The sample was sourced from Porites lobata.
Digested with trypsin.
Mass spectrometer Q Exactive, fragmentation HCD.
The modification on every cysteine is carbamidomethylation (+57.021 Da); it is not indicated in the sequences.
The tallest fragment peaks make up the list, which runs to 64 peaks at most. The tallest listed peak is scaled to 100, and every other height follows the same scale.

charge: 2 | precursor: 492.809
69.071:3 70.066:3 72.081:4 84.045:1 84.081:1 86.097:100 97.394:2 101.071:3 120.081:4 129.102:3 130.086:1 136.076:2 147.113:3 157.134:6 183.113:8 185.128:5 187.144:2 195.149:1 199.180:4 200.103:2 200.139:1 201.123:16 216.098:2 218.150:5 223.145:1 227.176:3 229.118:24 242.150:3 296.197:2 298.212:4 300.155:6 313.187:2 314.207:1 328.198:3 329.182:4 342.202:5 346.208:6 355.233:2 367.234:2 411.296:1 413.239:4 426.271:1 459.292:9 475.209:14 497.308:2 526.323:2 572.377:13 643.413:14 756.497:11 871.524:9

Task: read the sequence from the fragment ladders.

Precursor neutral mass is 983.603 Da (m/z 492.809, charge state 2+).

y ions: C-terminus first, starting mass water plus a proton (19.018):
y1 147.113: +128.095 = K
y2 218.150: +71.037 = A
y3 346.208: +128.058 = Q
y4 459.292: +113.084 = L/I
y5 572.377: +113.085 = L/I
y6 643.413: +71.036 = A
y7 756.497: +113.084 = L/I
y8 871.524: +115.027 = D
Whole peptide (MH+) minus the last y ion: 113.09 = L/I

b ladder, starting at 1.007 for a proton, read from the N-terminus:
b2 229.118: +228.111 = a gap (could be D + L/I, or E + V, or M + P, in either order)
b3 342.202: +113.084 = L/I
b4 413.239: +71.037 = A
b5 526.323: +113.084 = L/I

So the match is IDLALLQAK, and its mass works out to 983.602 Da. The ladders do not distinguish L from I.

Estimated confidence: 99%
Peak assignments: 147.113 y(1) | 218.150 y(2) | 346.208 y(3) | 459.292 y(4) | 572.377 y(5) | 643.413 y(6) | 756.497 y(7) | 871.524 y(8) | 229.118 b(2) | 342.202 b(3) | 413.239 b(4) | 526.323 b(5) | 129.102 y(1)-H2O | 130.086 y(1)-NH3 | 200.139 y(2)-H2O | 328.198 y(3)-H2O | 329.182 y(3)-NH3 | 201.123 a(2) | 314.207 a(3) | 157.134 int(LA-CO) | 185.128 int(LA) | 199.180 int(LL-CO) | 200.103 int(QA) | 227.176 int(LL) | 242.150 int(LQ) | 298.212 int(LAL) | 300.155 int(DLA) | 313.187 int(LQA) | 355.233 int(LLQ) | 411.296 int(LALL) | 426.271 int(ALLQ) | 84.045 immonium Q-NH3 | 84.081 immonium K-NH3 | 86.097 immonium L/I | 101.071 immonium Q